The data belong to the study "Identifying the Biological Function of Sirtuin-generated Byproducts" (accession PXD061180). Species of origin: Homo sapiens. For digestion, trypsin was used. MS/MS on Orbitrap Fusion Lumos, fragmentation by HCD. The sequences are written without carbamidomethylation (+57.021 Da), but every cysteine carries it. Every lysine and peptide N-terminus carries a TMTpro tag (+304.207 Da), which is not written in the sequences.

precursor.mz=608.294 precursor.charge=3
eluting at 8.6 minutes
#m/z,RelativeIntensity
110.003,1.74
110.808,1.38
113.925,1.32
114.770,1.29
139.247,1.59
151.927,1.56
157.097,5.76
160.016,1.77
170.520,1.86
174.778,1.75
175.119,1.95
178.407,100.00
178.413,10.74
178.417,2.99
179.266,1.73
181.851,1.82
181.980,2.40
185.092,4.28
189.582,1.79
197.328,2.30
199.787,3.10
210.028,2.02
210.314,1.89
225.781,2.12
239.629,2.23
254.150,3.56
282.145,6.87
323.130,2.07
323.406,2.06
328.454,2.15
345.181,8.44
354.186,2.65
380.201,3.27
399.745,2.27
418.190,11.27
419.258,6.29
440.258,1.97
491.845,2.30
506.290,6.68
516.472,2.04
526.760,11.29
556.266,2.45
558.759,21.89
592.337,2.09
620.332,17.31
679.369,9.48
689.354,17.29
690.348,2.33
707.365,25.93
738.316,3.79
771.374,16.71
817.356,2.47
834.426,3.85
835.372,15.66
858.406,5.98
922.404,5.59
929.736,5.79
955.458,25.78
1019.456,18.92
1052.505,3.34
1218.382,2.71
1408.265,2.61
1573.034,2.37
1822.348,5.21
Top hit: NSNSPPSPSSM[+15.9949]NQR
Conf.: near certain, 99%
Lower-ranked matches: none
Calculated monoisotopic mass: 1821.8600 Da
Organism: Homo sapiens
Residues whose order the peaks leave open: S9-Q13
Annotation: 175.119 y1 | 738.316 y6 | 835.372 y7 | 418.190 y7^2+ | 922.404 y8 | 1019.456 y9 | 558.759 y10^2+ | 419.258 b1 | 506.290 b2 | 620.332 b3 | 707.365 b4 | 771.374 y7-CH4SO | 817.356 y7-H2O | 858.406 y8-CH4SO | 955.458 y9-CH4SO | 1052.505 y10-CH4SO | 526.760 y10-CH4SO^2+ | 689.354 b4-H2O | 592.337 a3 | 679.369 a4 | 282.145 int. SPP